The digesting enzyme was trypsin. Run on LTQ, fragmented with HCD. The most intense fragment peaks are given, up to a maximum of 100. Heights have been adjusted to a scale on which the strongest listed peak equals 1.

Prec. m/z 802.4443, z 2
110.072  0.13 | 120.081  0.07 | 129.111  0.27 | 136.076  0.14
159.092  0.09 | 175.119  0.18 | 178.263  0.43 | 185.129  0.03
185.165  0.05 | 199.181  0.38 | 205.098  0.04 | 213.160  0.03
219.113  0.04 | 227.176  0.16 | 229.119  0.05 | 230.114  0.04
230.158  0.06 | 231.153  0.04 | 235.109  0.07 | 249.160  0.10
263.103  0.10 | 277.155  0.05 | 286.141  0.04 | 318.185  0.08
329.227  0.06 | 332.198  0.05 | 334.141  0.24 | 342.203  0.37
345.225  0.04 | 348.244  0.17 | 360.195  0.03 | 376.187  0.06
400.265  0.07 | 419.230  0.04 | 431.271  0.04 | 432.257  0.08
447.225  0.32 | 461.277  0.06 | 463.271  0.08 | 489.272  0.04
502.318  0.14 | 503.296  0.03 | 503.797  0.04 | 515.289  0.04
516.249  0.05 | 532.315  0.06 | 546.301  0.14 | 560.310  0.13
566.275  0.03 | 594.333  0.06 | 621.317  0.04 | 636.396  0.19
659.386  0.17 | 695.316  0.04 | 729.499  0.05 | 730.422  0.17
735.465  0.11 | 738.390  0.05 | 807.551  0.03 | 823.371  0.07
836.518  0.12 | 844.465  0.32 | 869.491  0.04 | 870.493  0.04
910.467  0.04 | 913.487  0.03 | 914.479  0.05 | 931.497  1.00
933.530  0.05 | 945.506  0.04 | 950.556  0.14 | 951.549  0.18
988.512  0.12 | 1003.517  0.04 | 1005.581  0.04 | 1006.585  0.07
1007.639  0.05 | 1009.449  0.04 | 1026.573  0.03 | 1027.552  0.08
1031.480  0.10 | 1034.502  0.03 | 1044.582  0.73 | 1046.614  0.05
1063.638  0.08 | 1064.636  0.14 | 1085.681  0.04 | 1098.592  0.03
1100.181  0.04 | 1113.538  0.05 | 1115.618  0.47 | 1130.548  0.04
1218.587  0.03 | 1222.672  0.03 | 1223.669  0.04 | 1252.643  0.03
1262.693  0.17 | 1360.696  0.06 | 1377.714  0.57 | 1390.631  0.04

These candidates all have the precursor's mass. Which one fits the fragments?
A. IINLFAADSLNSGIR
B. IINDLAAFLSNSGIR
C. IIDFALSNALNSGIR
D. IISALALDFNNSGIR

Chosen: C (IIDFALSNALNSGIR). Counting the matched b and y ions gives 9 for A, 6 for B, 17 for C and 6 for D.

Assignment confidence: confident, 99%
Labelled peaks:
- 175.119: y1
- 345.225: y3
- 432.257: y4
- 546.301: y5
- 659.386: y6
- 730.422: y7
- 844.465: y8
- 931.497: y9
- 1044.582: y10
- 1115.618: y11
- 1262.693: y12
- 1377.714: y13
- 227.176: b2
- 342.203: b3
- 489.272: b4
- 560.310: b5
- 945.506: b9
- 913.487: y9-H2O
- 914.479: y9-NH3
- 1026.573: y10-H2O
- 1027.552: y10-NH3
- 1098.592: y11-NH3
- 1360.696: y13-NH3
- 199.181: a2
- 461.277: a4
- 532.315: a5
- 185.129: int AL
- 219.113: int FA
- 229.119: int ID
- 235.109: int DF-CO
- 263.103: int DF
- 332.198: int FAL
- 334.141: int DFA
- 376.187: int IDF
- 419.230: int FALS
- 447.225: int IDFA
- 120.081: F immonium